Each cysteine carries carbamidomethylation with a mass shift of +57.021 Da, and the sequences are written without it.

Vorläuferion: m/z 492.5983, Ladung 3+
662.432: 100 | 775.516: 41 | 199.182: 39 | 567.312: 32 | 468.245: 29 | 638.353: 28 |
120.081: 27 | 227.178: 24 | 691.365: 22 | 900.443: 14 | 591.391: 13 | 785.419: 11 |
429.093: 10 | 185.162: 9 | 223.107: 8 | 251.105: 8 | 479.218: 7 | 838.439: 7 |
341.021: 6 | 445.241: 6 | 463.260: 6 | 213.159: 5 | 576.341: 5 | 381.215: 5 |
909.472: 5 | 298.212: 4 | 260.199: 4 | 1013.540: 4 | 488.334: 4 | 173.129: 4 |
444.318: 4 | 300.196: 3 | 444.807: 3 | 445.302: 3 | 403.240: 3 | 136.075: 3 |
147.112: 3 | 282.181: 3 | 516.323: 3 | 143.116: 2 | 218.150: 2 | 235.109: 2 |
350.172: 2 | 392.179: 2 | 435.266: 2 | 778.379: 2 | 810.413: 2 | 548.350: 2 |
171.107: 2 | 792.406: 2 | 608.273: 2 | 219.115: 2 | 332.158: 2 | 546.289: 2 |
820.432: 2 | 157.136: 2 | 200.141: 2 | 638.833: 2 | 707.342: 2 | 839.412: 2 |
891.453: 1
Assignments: 120.081 F immonium, 136.075 Y immonium, 147.112 y1+, 185.162 a2+, 200.141 y2-H2O+, 213.159 b2+, 218.150 y2+, 219.115 internal FA, 223.107 internal SY-CO, 235.109 internal YA, 251.105 internal SY, 282.181 b3-H2O+, 300.196 b3+, 332.158 internal VSY-H2O, 350.172 internal VSY, 381.215 y3+, 392.179 internal YID, 445.241 b4-H2O+, 463.260 b4+, 468.245 y4+, 567.312 y5+, 576.341 b5+, 638.353 y6+, 691.365 b6+, 785.419 y7+, 820.432 b7-H2O+, 838.439 b7+, 891.453 b8-H2O+, 900.443 y8+, 909.472 b8+, 1013.540 y9+
Peptide: IVSYIDFAVSYAK
Certainty: firm
PTMs: none | Molecular formula: C71H106N14O20 | Error: +1.5 ppm | Backbone bonds with an ion: 11 of 12 | Order not fixed by the main ion series: I1-V2

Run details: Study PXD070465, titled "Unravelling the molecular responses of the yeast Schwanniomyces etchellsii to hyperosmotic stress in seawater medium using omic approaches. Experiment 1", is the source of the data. Recorded for this sample: organism: Schwanniomyces etchellsii; strain: CECT 11406; material: yeast cells. The sample was digested using trypsin. The mass spectrometer was TripleTOF 6600+.